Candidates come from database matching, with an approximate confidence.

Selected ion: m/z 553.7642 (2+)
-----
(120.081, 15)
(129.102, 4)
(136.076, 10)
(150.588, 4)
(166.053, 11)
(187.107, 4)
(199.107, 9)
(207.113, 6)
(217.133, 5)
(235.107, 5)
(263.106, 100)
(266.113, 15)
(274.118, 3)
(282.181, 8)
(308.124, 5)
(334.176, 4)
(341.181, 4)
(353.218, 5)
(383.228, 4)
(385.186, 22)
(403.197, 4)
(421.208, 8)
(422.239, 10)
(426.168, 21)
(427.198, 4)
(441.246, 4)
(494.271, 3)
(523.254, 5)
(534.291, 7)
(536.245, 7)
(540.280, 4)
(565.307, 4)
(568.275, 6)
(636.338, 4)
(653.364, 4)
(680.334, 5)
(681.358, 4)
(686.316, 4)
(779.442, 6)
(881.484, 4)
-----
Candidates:
* FSGYLLYPM[Oxidation] [probable]
PTMs: oxidation on M9 | Formula: C54H75N9O14S | Mass error: -1.4 ppm | Intensity explained: 60% | Bond coverage: 5 of 8 | Protein match: Collagen alpha-1(VIII) chain (COL8A1, P27658) | Position in protein: 736-744 | Species: Homo sapiens | Precursor neutral mass: 1105.514 Da | Specificity: one end was not made by the enzyme | Residues whose order the peaks leave open: F1-S2, G3-L5
Peak assignments: imm F (120.081); imm Y (136.076); y1 (166.053); y2-64 (199.107); a2 (207.113); b2 (235.107); y2 (263.106); b3-18 (274.118); int(SGY) (308.124); int(GYL) (334.176); int(SGYL) (421.208); y3 (426.168); a5 (540.280); b5 (568.275); a6 (653.364); b6 (681.358)

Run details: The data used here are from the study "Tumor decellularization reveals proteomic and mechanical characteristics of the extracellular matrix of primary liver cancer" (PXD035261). Material from Homo sapiens was analysed. The proteins were cleaved with trypsin. Acquisition details: instrument Orbitrap Fusion Lumos, fragmentation HCD.